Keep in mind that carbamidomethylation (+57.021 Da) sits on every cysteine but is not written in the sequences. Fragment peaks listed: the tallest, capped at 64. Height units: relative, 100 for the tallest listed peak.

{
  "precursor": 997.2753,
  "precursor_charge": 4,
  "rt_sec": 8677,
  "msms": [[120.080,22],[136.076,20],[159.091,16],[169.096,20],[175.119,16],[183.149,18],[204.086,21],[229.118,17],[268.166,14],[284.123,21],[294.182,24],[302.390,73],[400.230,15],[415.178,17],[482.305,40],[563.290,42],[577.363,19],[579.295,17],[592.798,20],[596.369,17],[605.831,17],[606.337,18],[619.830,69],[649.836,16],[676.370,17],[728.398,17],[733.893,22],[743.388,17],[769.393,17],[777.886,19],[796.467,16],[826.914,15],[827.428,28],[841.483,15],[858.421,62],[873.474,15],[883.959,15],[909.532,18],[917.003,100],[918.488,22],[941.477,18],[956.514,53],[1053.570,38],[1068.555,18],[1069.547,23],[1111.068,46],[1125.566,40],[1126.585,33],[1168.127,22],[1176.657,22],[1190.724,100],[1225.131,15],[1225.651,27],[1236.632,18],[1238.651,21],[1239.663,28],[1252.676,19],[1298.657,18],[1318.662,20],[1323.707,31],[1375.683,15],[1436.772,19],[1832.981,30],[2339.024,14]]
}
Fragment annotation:
- 917.003: y17^2
- 619.830: b12^2
- 858.421: b8
- 1111.068: y21^2
- 563.290: b11^2
- 1125.566: b11
- 1053.570: y20^2
- 1126.585: b11 isotope
- 1323.707: y12
- 1832.981: y17
- 827.428: b16^2 isotope
- 1239.663: b12 isotope
- 1225.651: y23^2 isotope
- 294.182: y2
- 1069.547: b10 isotope
- 120.080: immonium F
- 733.893: b14^2
- 284.123: int PAD
- 1238.651: b12
- 169.096: int PA
- 577.363: y5
- 1436.772: y13
- 1068.555: b10
- 229.118: int LD
- 415.178: int LDAD
- 743.388: b7
- 769.393: b15^2
- 676.370: b13^2
- 826.914: b16^2
- 1375.683: b27^2
- 1225.131: y23^2
- 268.166: int PLG
ID: GHHVAQLDPLGILDADLDSSVPADIISSTDKLDLAVFK [90%]
Mods: none
Elemental formula: C177H285N45O59
Share of listed intensity explained: 55%
Cleavages seen: 17 of 37
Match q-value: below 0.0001
Observed mass: 3985.072 Da
Order not fixed by the main ion series: G1-L7, P9-L10, S19-V21, P22-I25, S28-D33, L34-V36, F37-K38

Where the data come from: Species listed for the study: Mus musculus and Rattus norvegicus. Conditions of this sample: material: brain membrane fraction; treatment: none (input membranes); method: Q Exactive HF-X, HCD top25. The protease here was trypsin. Fragmentation was carried out by HCD.